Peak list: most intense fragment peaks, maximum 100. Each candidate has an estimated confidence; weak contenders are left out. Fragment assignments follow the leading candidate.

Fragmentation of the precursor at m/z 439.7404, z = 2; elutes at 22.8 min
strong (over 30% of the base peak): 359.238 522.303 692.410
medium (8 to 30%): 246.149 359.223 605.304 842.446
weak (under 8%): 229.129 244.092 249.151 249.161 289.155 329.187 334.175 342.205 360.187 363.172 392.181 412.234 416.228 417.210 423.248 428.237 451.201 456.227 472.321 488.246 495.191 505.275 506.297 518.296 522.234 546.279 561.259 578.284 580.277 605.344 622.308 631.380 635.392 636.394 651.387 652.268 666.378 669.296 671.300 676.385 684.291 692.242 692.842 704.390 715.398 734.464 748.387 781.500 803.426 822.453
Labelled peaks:
- y3 +IAR, 359.238
- y4 +Y, 522.303
- y5 +L, 635.392
- y6 +G, 692.410
- b3 +GEG, 244.092
- y2-NH3, 229.129
- y4-NH3, 505.275
- y7-H2O, 803.426
- GLY internal, 334.175
Ranked matches:
1. GEGLYIAR, probability 0.99
Modifications: none | Matched intensity: 59% | Bonds covered: 4 of 7 | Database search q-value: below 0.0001 | Source protein: TIGR00282 family metallophosphoesterase (BruAb1_1707, Q57BF8) | Protein positions: 99-106 | Species: Brucella abortus | Neutral mass: 877.466 Da

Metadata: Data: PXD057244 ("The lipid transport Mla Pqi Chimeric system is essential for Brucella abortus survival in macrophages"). The sample originates from Brucella abortus. Experimental condition: material: cell lysate; extract: Strep-tag affinity pull-down of MpcA (MagStrep XT beads). The protein sample was treated with trypsin for digestion. MS instrument: timsTOF Pro.